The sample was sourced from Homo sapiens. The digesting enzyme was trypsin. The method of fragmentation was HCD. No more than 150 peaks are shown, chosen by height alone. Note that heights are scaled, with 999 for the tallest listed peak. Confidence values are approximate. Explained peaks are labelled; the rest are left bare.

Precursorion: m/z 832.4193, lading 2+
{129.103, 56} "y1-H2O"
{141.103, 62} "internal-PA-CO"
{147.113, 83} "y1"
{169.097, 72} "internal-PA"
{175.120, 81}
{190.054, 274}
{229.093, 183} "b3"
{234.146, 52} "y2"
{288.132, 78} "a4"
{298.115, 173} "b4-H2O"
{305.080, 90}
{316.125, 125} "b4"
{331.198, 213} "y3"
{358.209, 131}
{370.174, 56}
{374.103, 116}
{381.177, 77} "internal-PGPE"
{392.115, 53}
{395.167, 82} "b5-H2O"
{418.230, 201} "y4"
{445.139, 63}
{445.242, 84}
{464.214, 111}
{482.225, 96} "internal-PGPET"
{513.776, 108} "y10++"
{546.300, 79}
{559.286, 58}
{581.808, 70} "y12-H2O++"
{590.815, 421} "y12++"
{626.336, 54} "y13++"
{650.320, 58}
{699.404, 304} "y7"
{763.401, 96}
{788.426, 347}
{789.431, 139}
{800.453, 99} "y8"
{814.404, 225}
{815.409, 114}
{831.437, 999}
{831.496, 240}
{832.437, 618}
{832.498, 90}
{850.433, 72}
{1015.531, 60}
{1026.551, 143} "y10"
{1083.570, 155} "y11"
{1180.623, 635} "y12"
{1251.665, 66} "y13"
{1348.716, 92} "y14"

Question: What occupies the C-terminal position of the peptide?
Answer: K = lysine.

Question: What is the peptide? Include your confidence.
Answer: {"[+43.0058]-AGGSPAPGPETPAISPSK": "99%"}

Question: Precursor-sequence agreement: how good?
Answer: +1.6 ppm, based on a calculated m/z of 832.4179.

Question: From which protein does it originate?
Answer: Deoxyuridine 5'-triphosphate nucleotidohydrolase, mitochondrial (DUT, P33316), residues 85 to 102.

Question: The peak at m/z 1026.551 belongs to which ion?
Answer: Assignment for m/z 1026.551: y10, i.e. the last 10 residues (PETPAISPSK), charge 1+.